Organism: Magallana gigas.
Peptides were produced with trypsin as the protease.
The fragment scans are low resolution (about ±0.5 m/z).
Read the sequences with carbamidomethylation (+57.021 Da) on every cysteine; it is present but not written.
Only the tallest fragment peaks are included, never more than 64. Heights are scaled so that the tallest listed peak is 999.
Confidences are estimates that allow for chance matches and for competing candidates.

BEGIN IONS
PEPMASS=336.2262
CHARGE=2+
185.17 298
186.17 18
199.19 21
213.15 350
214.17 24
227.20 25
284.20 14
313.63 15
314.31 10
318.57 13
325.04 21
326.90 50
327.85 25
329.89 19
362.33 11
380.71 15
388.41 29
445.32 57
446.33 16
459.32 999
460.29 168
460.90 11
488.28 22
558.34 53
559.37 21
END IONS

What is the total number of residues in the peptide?
7 residues.

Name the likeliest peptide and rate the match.
LVAGLAK, probability 95%

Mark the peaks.
mz,ion
185.17,a(2)
213.15,b(2)
459.32,y(5)
460.29,y(5) 13C
558.34,y(6)
559.37,y(6) 13C

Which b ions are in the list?
b2.

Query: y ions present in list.
y5 and y6.

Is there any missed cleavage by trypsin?
Zero.

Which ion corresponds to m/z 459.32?
Peak m/z 459.32 -> y(5): the last 5 residues (AGLAK), charge 1+.